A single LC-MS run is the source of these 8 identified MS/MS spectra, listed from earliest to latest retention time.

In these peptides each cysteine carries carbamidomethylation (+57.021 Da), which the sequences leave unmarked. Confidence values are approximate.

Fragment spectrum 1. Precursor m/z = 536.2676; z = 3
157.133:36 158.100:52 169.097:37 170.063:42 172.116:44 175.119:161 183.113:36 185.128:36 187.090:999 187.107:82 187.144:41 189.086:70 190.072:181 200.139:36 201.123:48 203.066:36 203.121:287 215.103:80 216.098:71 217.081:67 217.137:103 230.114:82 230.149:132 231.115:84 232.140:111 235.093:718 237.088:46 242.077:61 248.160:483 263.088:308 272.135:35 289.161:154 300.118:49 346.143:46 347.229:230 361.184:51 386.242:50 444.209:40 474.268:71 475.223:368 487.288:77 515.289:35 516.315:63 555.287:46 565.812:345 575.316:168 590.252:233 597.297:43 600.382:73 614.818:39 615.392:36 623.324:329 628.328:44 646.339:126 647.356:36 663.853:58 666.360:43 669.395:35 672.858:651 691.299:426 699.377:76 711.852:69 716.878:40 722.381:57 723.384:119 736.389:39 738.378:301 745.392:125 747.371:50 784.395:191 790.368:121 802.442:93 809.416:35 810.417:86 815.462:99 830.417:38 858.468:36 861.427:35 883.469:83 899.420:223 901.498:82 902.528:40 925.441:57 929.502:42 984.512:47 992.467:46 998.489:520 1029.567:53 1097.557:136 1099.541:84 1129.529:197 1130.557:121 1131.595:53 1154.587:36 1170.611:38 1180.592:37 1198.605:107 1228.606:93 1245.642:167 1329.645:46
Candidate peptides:
- MMVDTQVRPSDVTK: 99%
Chemical formula: C66H115N19O23S2 | Calculated mass: 1605.7855 Da | Mass error: -2.8 ppm | Backbone bonds with an ion: 9 of 13 | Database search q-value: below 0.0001 | Source protein: Protein-L-isoaspartate O-methyltransferase (pcm-1, Q5LU20)
Fragment ions:
* 230.149 = y2-H2O
* 235.093 = a2
* 248.160 = y2
* 263.088 = b2
* 300.118 = int. PSD
* 346.143 = int. MVD
* 347.229 = y3
* 444.209 = int. VDTQ
* 515.289 = y9²⁺
* 565.812 = y10²⁺
* 623.324 = y11²⁺
* 628.328 = y6-H2O
* 646.339 = y6
* 663.853 = y12-H2O²⁺
* 672.858 = y12²⁺
* 738.378 = y13²⁺
* 802.442 = y7
* 1029.567 = y9
* 1228.606 = y11-NH3
* 1245.642 = y11

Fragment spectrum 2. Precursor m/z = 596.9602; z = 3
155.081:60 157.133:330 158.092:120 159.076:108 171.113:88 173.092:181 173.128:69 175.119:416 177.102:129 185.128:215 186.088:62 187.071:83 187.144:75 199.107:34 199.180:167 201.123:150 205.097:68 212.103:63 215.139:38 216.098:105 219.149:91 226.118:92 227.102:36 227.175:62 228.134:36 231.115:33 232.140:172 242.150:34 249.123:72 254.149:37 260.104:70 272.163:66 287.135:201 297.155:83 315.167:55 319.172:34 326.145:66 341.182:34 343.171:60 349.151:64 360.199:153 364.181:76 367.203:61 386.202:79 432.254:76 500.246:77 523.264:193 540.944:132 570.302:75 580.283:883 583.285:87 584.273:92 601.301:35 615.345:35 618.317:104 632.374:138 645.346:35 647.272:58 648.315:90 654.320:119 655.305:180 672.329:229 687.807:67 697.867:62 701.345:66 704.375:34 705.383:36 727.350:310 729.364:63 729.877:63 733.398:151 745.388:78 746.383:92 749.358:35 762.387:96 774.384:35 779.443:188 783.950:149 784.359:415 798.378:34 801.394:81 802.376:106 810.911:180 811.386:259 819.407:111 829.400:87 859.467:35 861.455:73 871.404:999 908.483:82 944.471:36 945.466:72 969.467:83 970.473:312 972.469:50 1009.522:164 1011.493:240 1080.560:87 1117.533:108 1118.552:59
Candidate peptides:
- ATGGVTNAFVSGFGYQGR: 99%
Chemical formula: C79H117N23O25 | Calculated mass: 1787.8591 Da | Mass error: -0.2 ppm | Backbone bonds with an ion: 12 of 17 | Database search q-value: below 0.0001 | Source protein: Adenine deaminase (ade, Q5LM18)
Fragment ions:
* 155.081 = b2-H2O
* 158.092 = y1-NH3
* 159.076 = int. TG
* 173.092 = b2
* 173.128 = int. VT-CO
* 175.119 = y1
* 177.102 = int. GF-CO
* 186.088 = int. NA
* 201.123 = int. VT
* 205.097 = int. GF
* 212.103 = b3-H2O
* 216.098 = int. TN
* 232.140 = y2
* 287.135 = b4
* 297.155 = int. VTN-H2O
* 315.167 = int. VTN
* 343.171 = y3-NH3
* 349.151 = int. GYQ
* 360.199 = y3
* 364.181 = y6²⁺
* 386.202 = b5
* 523.264 = y4
* 580.283 = y5
* 583.285 = b7-H2O
* 584.273 = b7-NH3
* 654.320 = b8-H2O
* 655.305 = b8-NH3
* 672.329 = b8
* 727.350 = y6
* 801.394 = b9-H2O
* 802.376 = b9-NH3
* 819.407 = b9
* 871.404 = y8
* 970.473 = y9
* 1117.533 = y10

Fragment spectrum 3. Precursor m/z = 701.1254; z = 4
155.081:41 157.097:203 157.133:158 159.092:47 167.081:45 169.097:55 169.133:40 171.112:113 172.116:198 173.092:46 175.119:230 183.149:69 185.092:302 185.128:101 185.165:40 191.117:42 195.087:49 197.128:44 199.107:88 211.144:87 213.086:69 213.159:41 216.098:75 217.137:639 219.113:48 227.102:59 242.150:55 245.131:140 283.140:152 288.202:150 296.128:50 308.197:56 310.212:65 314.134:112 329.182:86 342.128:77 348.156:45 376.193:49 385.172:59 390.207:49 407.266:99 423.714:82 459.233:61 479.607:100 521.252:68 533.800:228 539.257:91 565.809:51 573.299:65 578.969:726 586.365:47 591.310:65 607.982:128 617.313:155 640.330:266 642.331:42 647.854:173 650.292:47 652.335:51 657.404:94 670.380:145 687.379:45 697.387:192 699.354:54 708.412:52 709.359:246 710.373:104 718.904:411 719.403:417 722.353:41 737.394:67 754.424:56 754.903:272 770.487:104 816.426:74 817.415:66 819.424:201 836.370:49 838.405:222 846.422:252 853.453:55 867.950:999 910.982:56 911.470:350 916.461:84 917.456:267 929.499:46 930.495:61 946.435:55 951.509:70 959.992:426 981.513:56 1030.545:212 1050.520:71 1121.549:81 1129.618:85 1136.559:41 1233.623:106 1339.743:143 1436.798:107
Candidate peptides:
- MLNTILHGTPTDAPPLVIAHGLYGSGR: 99%
Chemical formula: C125H201N35O36S | Calculated mass: 2800.4694 Da | Mass error: +1.1 ppm | Backbone bonds with an ion: 15 of 26 | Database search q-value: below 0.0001 | Source protein: Hydrolase, alpha/beta fold family (SPO2943, Q5LPA5)
Fragment ions:
* 175.119 = y1
* 217.137 = a2
* 245.131 = b2
* 308.197 = int. PPL
* 310.212 = int. PLV
* 314.134 = int. PTD
* 329.182 = int. LNT
* 376.193 = y4
* 385.172 = int. PTDA
* 407.266 = int. PPLV
* 423.714 = y8²⁺
* 459.233 = y9²⁺
* 479.607 = y14³⁺
* 521.252 = y5-H2O
* 539.257 = y5
* 573.299 = b5
* 652.335 = y6
* 670.380 = y13²⁺
* 709.359 = y7
* 718.904 = y14²⁺
* 719.403 = y14²⁺ iso1
* 754.424 = y15²⁺
* 846.422 = y8
* 853.453 = y17-H2O²⁺
* 910.982 = y18²⁺
* 917.456 = y9
* 981.513 = b9
* 1030.545 = y10
* 1129.618 = y11
* 1339.743 = y13
* 1436.798 = y14

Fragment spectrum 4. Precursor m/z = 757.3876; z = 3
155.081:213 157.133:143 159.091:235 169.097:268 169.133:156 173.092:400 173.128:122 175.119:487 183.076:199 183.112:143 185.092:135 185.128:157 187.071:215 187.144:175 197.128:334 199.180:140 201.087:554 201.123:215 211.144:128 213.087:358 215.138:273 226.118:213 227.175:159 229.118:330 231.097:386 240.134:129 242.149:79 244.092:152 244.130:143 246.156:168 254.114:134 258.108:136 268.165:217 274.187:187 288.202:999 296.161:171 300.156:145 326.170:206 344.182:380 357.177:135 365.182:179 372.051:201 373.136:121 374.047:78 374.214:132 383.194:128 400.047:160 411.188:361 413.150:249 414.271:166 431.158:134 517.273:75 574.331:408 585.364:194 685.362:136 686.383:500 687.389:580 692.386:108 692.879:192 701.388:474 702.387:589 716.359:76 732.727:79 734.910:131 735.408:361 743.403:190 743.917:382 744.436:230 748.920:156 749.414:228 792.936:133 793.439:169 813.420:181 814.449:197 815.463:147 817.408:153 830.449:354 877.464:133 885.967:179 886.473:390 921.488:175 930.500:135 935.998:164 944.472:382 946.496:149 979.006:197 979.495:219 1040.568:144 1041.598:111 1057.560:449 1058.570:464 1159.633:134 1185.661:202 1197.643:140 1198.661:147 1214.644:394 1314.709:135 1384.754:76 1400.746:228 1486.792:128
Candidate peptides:
- EALDAGEVTAQKLNEAINDIR: 90%
Chemical formula: C95H160N28O36 | Calculated mass: 2269.1550 Da | Mass error: -6.2 ppm | Backbone bonds with an ion: 14 of 20 | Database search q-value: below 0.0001 | Source protein: Chaperone protein ClpB (clpB, Q5LND5)
Fragment ions:
* 173.092 = a2
* 175.119 = y1
* 183.076 = b2-H2O
* 201.087 = b2
* 244.092 = int. DAG
* 258.108 = int. AGE
* 288.202 = y2
* 296.161 = b3-H2O
* 300.156 = int. ALD
* 357.177 = int. LNE
* 373.136 = int. DAGE
* 411.188 = b4-H2O
* 517.273 = y4
* 692.879 = y12²⁺
* 701.388 = y6
* 743.403 = y13²⁺
* 792.936 = y14²⁺
* 793.439 = y14²⁺ iso1
* 813.420 = y7-NH3
* 885.967 = y16²⁺
* 921.488 = y17²⁺
* 944.472 = y8
* 979.006 = y18²⁺
* 1057.560 = y9
* 1058.570 = y9 iso1
* 1185.661 = y10
* 1384.754 = y12

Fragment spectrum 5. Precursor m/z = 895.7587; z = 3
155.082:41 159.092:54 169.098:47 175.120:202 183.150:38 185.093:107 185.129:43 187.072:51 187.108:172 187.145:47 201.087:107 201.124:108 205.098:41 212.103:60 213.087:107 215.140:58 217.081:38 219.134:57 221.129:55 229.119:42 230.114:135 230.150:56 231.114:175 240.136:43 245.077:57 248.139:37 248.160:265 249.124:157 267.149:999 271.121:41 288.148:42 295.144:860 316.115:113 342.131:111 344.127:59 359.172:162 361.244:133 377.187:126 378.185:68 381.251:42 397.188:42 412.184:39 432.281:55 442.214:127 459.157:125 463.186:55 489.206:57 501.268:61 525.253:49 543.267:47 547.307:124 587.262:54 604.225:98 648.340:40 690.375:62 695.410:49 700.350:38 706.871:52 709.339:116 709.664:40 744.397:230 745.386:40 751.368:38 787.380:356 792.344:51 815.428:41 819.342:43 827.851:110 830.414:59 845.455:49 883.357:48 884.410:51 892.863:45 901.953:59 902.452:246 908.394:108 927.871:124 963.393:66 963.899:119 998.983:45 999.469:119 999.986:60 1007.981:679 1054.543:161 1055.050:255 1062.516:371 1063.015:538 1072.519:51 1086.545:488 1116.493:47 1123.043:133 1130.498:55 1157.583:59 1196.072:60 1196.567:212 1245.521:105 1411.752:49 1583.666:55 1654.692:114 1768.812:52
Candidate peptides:
- FFFTQPDEFDFDNRFTQAALTK: 90%
Chemical formula: C126H173N29O37 | Calculated mass: 2684.2547 Da | Mass error: -0.2 ppm | Backbone bonds with an ion: 9 of 21 | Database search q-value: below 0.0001 | Source protein: Adenylate/guanylate cyclase (SPO3450, Q5LMW2)
Fragment ions:
* 230.150 = y2-H2O
* 248.160 = y2
* 267.149 = a2
* 295.144 = b2
* 342.131 = int. PDE
* 361.244 = y3
* 432.281 = y4
* 442.214 = b3
* 525.253 = b4-H2O
* 543.267 = b4
* 604.225 = int. PDEFD
* 901.953 = y15²⁺
* 998.983 = y17-H2O²⁺
* 999.469 = y17-NH3²⁺
* 1007.981 = y17²⁺
* 1063.015 = y18-H2O²⁺
* 1196.072 = y20²⁺
* 1411.752 = y12
Probable second peptide in the scan: VNTPIAVLLDEGESAGDIASASSGATAPSSAPAAASAEK [z=4] - b7 695.410, y9 815.428, y12 1086.545, y13 1157.583

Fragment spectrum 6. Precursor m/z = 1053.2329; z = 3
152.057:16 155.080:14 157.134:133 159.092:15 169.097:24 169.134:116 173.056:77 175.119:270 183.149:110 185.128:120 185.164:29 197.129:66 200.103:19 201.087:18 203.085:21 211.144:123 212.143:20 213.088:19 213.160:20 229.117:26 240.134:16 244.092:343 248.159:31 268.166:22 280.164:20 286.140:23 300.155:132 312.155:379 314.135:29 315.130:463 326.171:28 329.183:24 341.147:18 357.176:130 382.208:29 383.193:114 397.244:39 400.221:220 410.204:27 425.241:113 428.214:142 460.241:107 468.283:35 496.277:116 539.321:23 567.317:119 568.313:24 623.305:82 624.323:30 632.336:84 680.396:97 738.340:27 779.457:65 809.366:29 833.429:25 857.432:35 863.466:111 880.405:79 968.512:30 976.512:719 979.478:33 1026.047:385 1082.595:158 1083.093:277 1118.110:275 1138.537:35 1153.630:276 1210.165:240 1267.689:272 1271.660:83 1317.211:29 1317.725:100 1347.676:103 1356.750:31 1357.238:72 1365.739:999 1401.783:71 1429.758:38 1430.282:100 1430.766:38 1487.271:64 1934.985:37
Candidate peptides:
- ALDGAPVDLAALVPEGQRLPALSAAESAALDR: 99%
Chemical formula: C137H229N39O46 | Calculated mass: 3156.6779 Da | Mass error: -0.3 ppm | Backbone bonds with an ion: 16 of 31 | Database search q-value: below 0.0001 | Source protein: Non-ribosomal peptide synthetase (SPO0847, Q5LV55)
Fragment ions:
* 157.134 = a2
* 169.097 = int. AP
* 169.134 = int. PV-CO
* 173.056 = int. DG
* 175.119 = y1
* 183.149 = int. LP-CO
* 185.128 = b2
* 185.164 = int. LV-CO
* 197.129 = int. PV
* 201.087 = int. AE
* 211.144 = int. LP
* 213.160 = int. LV
* 229.117 = int. LD
* 244.092 = int. DGA
* 268.166 = int. APV
* 286.140 = int. LDG
* 300.155 = b3
* 312.155 = int. PVD
* 315.130 = int. EGQ
* 326.171 = int. VPE
* 329.183 = a4
* 341.147 = int. DGAP
* 357.176 = b4
* 383.193 = int. APVD
* 400.221 = a5
* 410.204 = b5-H2O
* 425.241 = int. PVDL
* 428.214 = b5
* 496.277 = int. PVDLA
* 567.317 = int. PVDLAA
* 632.336 = y6
* 863.466 = y17²⁺
* 976.512 = y19²⁺
* 1026.047 = y20²⁺
* 1082.595 = y21²⁺
* 1083.093 = y21²⁺ iso1
* 1118.110 = y22²⁺
* 1153.630 = y23²⁺
* 1210.165 = y24²⁺
* 1267.689 = y25²⁺
* 1271.660 = y13
* 1317.211 = y26²⁺
* 1356.750 = y27-H2O²⁺
* 1357.238 = y27-NH3²⁺
* 1365.739 = y27²⁺
* 1429.758 = y29²⁺
* 1487.271 = y30²⁺
* 1934.985 = y19-NH3

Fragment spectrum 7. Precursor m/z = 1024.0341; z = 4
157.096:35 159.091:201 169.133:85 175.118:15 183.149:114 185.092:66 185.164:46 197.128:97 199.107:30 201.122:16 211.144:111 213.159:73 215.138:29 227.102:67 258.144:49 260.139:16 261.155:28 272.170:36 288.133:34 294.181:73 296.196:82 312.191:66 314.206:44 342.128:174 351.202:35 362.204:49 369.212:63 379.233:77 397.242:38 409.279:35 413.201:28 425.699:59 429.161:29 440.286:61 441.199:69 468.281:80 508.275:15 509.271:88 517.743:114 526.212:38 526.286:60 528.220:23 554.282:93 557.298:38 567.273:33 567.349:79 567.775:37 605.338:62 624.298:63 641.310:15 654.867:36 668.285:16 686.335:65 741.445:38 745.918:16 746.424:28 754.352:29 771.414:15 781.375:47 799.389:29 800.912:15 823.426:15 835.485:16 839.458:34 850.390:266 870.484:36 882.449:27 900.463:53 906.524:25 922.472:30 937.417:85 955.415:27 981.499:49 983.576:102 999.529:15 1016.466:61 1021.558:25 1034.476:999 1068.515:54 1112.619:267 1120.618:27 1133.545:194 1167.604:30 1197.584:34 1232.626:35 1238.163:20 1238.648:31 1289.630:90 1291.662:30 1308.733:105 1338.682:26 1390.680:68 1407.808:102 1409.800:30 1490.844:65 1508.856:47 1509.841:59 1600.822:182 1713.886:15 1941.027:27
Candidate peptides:
- IVTLKGEEIEPVVTWGTSPEDVLPITGVVPSPEDFTGGK: 99%
Chemical formula: C186H294N42O61 | Calculated mass: 4092.1195 Da | Mass error: -3.0 ppm | Backbone bonds with an ion: 23 of 38 | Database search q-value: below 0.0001 | Source protein: 3-isopropylmalate dehydratase large subunit (leuC, Q5LX06)
Fragment ions:
* 157.096 = int. GV
* 159.091 = immonium W
* 169.133 = int. PV-CO
* 183.149 = int. LP-CO
* 185.092 = int. SP
* 185.164 = a2
* 197.128 = int. PV
* 199.107 = int. EP-CO
* 201.122 = int. VT
* 211.144 = int. LP
* 213.159 = b2
* 215.138 = int. TL
* 227.102 = int. EP
* 258.144 = int. TGV
* 260.139 = int. TW-CO
* 261.155 = y3
* 288.133 = int. TW
* 294.181 = int. PIT-H2O
* 296.196 = b3-H2O
* 312.191 = int. PIT
* 314.206 = b3
* 342.128 = int. PED
* 362.204 = y4
* 369.212 = int. PITG
* 397.242 = int. PVVT
* 409.279 = b4-H2O
* 425.699 = y8²⁺
* 429.161 = int. SPED
* 441.199 = int. PEDV
* 468.281 = int. PITGV
* 509.271 = y5
* 517.743 = y10²⁺
* 526.212 = int. PSPED
* 554.282 = int. PEDVL
* 567.273 = y11²⁺
* 567.349 = int. PITGVV
* 567.775 = y11²⁺ iso1
* 605.338 = b11²⁺
* 624.298 = y6
* 654.867 = b12²⁺
* 741.445 = b7
* 745.918 = b14-H2O²⁺
* 746.424 = b14-NH3²⁺
* 800.912 = y16²⁺
* 839.458 = b15-NH3²⁺
* 850.390 = y8
* 870.484 = b8
* 937.417 = y9
* 983.576 = b9
* 1016.466 = y10-H2O
* 1034.476 = y10
* 1112.619 = b10
* 1133.545 = y11
* 1232.626 = y12
* 1238.163 = b23-H2O²⁺
* 1238.648 = b23-NH3²⁺
* 1289.630 = y13
* 1308.733 = b12
* 1390.680 = y14
* 1407.808 = b13
* 1490.844 = b14-H2O
* 1508.856 = b14
* 1600.822 = y16
* 1713.886 = y17

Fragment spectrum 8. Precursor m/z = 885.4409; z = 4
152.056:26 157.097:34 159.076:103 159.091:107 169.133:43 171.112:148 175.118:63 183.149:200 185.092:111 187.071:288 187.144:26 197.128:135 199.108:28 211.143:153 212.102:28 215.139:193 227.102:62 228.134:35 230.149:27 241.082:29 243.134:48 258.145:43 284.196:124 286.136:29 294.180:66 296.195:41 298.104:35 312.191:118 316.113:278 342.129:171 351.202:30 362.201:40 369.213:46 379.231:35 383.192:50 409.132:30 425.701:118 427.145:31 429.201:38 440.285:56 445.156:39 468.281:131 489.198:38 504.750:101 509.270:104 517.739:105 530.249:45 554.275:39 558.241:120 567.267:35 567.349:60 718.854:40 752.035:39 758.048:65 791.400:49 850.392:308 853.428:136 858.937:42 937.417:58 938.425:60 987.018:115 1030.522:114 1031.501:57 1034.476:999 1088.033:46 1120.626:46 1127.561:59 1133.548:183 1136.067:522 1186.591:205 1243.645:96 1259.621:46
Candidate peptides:
- GEEIEPVVTWGTSPEDVLPITGVVPSPEDFTGGK: 90%
Chemical formula: C159H244N36O55 | Calculated mass: 3537.7403 Da | Mass error: -1.6 ppm | Backbone bonds with an ion: 11 of 33 | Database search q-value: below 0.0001 | Source protein: 3-isopropylmalate dehydratase large subunit (leuC, Q5LX06)
Fragment ions:
* 157.097 = int. GV
* 159.076 = a2
* 159.091 = immonium W
* 169.133 = int. PV-CO
* 183.149 = int. LP-CO
* 185.092 = int. SP
* 187.071 = b2
* 187.144 = int. IT-CO
* 197.128 = int. PV
* 199.108 = int. EP-CO
* 211.143 = int. LP
* 215.139 = int. IT
* 227.102 = int. EP
* 243.134 = int. EI
* 258.145 = int. TGV
* 286.136 = int. TSP
* 294.180 = int. PIT-H2O
* 296.195 = int. PVV
* 298.104 = b3-H2O
* 312.191 = int. PIT
* 316.113 = b3
* 342.129 = int. PED
* 362.201 = y4
* 369.213 = int. PITG
* 425.701 = y8²⁺
* 429.201 = b4
* 468.281 = int. PITGV
* 489.198 = int. PEDF
* 509.270 = y5
* 517.739 = y10²⁺
* 558.241 = b5
* 567.267 = y11²⁺
* 567.349 = int. PITGVV
* 850.392 = y8
* 853.428 = b8
* 937.417 = y9
* 938.425 = y9 iso1
* 1034.476 = y10
* 1133.548 = y11

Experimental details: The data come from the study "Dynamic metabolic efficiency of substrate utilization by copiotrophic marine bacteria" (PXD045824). Species listed for the study: Alteromonas macleodii and Ruegeria pomeroyi DSS-3. Sample conditions: strain: DSS-3; material: cells; medium: acetate. Peptides were generated by digestion with trypsin. The instrument used was Orbitrap Fusion.